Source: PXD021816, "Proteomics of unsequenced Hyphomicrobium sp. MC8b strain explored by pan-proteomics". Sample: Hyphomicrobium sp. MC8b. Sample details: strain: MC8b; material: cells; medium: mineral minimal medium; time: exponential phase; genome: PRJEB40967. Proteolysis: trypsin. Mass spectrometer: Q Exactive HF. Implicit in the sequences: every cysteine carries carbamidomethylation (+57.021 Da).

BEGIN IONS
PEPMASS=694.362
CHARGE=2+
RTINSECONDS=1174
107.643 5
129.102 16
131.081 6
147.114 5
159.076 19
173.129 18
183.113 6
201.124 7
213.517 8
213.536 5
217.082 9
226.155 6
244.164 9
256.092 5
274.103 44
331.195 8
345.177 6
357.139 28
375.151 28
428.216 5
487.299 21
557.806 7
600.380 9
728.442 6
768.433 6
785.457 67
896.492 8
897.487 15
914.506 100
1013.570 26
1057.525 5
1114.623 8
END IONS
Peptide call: TGDTVEGQIRSPK
ID confidence: confident
Modifications: none | Calculated monoisotopic mass: 1386.7103 Da | Intensity explained: 95% | Bonds covered: 11 of 12 | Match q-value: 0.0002 | Measured neutral mass: 1386.709 Da | Residues the ladder does not order: T1-G2
Fragment annotation: 914.506 is y8, 785.457 is y7, 274.103 is b3, 357.139 is b4-H2O, 375.151 is b4, 1013.570 is y9, 487.299 is y4, 159.076 is b2, 173.129 is int TV-CO, 129.102 is y1-H2O, 897.487 is y8-NH3, 600.380 is y5, 217.082 is int DT, 244.164 is y2, 896.492 is y8-H2O, 331.195 is y3, 1114.623 is y10, 201.124 is int TV, 557.806 is y10^2, 768.433 is y7-NH3, 226.155 is y2-H2O, 183.113 is int TV-H2O, 728.442 is y6, 131.081 is a2, 256.092 is b3-H2O, 1057.525 is b10, 147.114 is y1, 428.216 is int EGQI